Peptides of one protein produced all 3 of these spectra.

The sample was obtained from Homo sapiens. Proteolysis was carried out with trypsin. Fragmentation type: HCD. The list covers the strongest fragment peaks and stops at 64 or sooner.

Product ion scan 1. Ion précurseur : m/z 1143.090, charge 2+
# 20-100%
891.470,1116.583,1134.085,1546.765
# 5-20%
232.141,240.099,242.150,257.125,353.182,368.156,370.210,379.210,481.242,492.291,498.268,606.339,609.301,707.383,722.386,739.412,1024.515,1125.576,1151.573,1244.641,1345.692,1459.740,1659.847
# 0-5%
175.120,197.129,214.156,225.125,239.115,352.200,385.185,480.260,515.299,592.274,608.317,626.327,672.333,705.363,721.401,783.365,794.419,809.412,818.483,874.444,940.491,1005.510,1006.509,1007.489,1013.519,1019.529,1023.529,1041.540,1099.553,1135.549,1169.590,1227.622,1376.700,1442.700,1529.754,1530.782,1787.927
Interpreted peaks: 175.120 = y1 +R, 232.141 = y2 +G, 379.210 = y3 +F, 492.291 = y4 +I, 606.339 = y5 +N, 707.383 = y6 +T, 794.419 = y7 +S, 891.470 = y8 +P, 1019.529 = y9 +Q, 1116.583 = y10 +P, 1244.641 = y11 +Q, 1345.692 = y12 +T, 1459.740 = y13 +N, 1546.765 = y14 +S, 1659.847 = y15 +L, 242.150 = b2 +QL, 370.210 = b3 +Q, 498.268 = b4 +Q, 626.327 = b5 +Q, 739.412 = b6 +L, 940.491 = b8 +SN, 1041.540 = b9 +T, 1169.590 = b10 +Q, 874.444 = y8-NH3, 1099.553 = y10-NH3, 1227.622 = y11-NH3, 1442.700 = y13-NH3, 1013.519 = y18-H2O²⁺, 225.125 = b2-NH3, 352.200 = b3-H2O, 353.182 = b3-NH3, 480.260 = b4-H2O, 481.242 = b4-NH3, 608.317 = b5-H2O, 609.301 = b5-NH3, 721.401 = b6-H2O, 722.386 = b6-NH3, 809.412 = b7-NH3, 1023.529 = b9-H2O, 1024.515 = b9-NH3, 1151.573 = b10-H2O, 1376.700 = b12-H2O, 214.156 = a2, 1134.085 = p-H2O²⁺, 257.125 = QQ internal, 385.185 = QQQ internal
Matches:
* QLQQQLSNTQPQPSTNIFGR, probability 99%

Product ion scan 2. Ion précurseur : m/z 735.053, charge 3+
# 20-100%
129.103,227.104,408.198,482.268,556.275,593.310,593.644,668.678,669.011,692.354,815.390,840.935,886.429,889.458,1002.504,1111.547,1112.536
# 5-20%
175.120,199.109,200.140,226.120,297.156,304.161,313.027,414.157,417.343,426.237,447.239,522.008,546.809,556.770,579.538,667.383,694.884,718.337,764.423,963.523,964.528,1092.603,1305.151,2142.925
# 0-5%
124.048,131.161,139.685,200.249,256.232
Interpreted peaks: 175.120 = y1 +R, 304.161 = y2 +E, 718.337 = y6, 815.390 = y7 +P, 408.198 = y7²⁺, 886.429 = y8 +A, 1111.547 = y11 +PGA, 556.275 = y11²⁺, 840.935 = y16²⁺, 889.458 = y17²⁺ +P, 1002.504 = y19²⁺ +PE, 668.678 = y19³⁺, 692.354 = y20³⁺ +A, 200.140 = b2 +KA, 426.237 = b4 +PE, 964.528 = b9, 1092.603 = b10 +K, 546.809 = b10²⁺, 694.884 = b14²⁺, 199.109 = PE-CO internal, 226.120 = PGA internal, 227.104 = PE internal, 297.156 = PGAA internal, 667.383 = PPKTDK internal, 669.011 = y19³⁺ isotope
Matches:
* KAPEPPKTDKPGAAPPSTEER, probability 99%

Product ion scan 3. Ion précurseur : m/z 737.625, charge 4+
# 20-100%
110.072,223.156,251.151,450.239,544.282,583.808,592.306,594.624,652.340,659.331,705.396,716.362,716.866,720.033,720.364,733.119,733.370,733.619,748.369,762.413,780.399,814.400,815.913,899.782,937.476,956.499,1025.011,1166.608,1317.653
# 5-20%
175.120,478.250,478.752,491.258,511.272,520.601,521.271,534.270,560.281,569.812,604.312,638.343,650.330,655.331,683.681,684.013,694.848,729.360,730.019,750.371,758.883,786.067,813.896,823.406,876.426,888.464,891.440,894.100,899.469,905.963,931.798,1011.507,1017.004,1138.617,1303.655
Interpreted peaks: 175.120 = y1 +R, 491.258 = y4 +STQ, 592.306 = y5 +T, 705.396 = y6 +L, 762.413 = y7 +G, 899.469 = y8 +H, 450.239 = y8²⁺, 956.499 = y9 +G, 478.752 = y9²⁺, 560.281 = y10²⁺ +Y, 1317.653 = y12 +PT, 659.331 = y12²⁺, 694.848 = y13²⁺ +A, 758.883 = y14²⁺ +Q, 891.440 = y16²⁺ +HQ, 594.624 = y16³⁺, 730.019 = y20³⁺, 814.400 = y22³⁺ +RP, 899.782 = y24³⁺ +QQ, 937.476 = y25³⁺ +L, 251.151 = b2 +HL, 534.270 = b9²⁺, 1166.608 = b10 +V, 583.808 = b10²⁺, 1303.655 = b11 +H, 652.340 = b11²⁺, 716.362 = b12²⁺ +Q, 780.399 = b13²⁺ +Q, 520.601 = b13³⁺, 815.913 = b14²⁺ +A, 544.282 = b14³⁺, 1025.011 = b18²⁺, 683.681 = b18³⁺, 729.360 = b19³⁺ +H, 748.369 = b20³⁺ +G, 786.067 = b21³⁺ +L, 650.330 = y12-H2O²⁺, 750.371 = y14-NH3²⁺, 813.896 = y15-H2O²⁺, 905.963 = b16-H2O²⁺, 223.156 = a2, 1138.617 = a10, 733.119 = p-H2O⁴⁺, 733.370 = p-NH3⁴⁺, 110.072 = imm H, 716.866 = b12²⁺ isotope, 733.619 = p-NH3⁴⁺ isotope
Matches:
* HLQQRPSGYVHQQAPTYGHGLTSTQR, probability 99%

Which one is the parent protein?
Mediator of RNA polymerase II transcription subunit 12 (MED12, Q93074).